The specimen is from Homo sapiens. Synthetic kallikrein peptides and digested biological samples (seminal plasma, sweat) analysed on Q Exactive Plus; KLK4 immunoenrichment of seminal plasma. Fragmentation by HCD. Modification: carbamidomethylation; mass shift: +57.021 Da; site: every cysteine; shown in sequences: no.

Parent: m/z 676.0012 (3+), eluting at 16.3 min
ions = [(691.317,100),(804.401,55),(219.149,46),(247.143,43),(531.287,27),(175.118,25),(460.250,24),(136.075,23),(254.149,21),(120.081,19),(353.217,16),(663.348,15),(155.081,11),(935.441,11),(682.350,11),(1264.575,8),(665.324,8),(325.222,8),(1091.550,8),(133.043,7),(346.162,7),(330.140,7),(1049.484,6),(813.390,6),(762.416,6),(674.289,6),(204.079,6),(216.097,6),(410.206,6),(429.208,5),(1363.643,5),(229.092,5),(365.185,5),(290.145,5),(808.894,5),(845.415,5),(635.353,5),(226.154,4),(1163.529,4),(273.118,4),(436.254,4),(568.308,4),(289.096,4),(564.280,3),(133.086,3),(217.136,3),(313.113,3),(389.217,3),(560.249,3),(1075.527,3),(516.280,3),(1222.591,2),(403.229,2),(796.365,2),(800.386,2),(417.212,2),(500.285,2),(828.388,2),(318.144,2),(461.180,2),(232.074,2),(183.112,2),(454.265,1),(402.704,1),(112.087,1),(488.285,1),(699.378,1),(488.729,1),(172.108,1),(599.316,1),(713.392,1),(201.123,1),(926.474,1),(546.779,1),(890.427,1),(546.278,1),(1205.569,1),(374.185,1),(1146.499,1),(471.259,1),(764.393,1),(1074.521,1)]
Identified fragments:
691.317: y6
804.401: y7
219.149: a2
247.143: b2
531.287: y5
175.118: y1
460.250: y4
136.075: Y immonium
254.149: int. PGV
120.081: F immonium
353.217: int. PGVV
663.348: b6
155.081: int. PG
935.441: y8
1264.575: y11
1091.550: b10
133.043: C(cam) immonium
346.162: y6(2+)
330.140: int. TNN
1049.484: y9
762.416: b7
674.289: y6-NH3
204.079: int. CA-CO
216.097: int. TN
410.206: b3
429.208: int. VTNN
1363.643: y12
229.092: int. NN
290.145: y2
808.894: y15(2+)
635.353: a6
1163.529: y10
273.118: y2-NH3
568.308: int. PGVVTN
289.096: int. CAG
564.280: b5
1222.591: b11
403.229: y3
800.386: y15-NH3(2+)
417.212: int. YPGV
318.144: int. YPG
461.180: int. TNNM
232.074: int. CA
183.112: int. VT-H2O
454.265: int. PGVVT
402.704: y7(2+)
112.087: R-NH3 immonium
201.123: int. VT
890.427: y16(2+)
1205.569: b11-NH3
1146.499: y10-NH3
1074.521: b10-NH3
Best match: VFYPGVVTNNMICAGLDR
Confidence: high
PTMs: only the fixed ones | Formula: C89H140N24O26S2 | Monoisotopic mass: 2024.9812 Da | Mass error: +0.3 ppm | Cleavages seen: 15 of 17 | From protein: Kallikrein-10 (KLK10, O43240) | Taxon: Homo sapiens | Precursor neutral mass: 2024.982 Da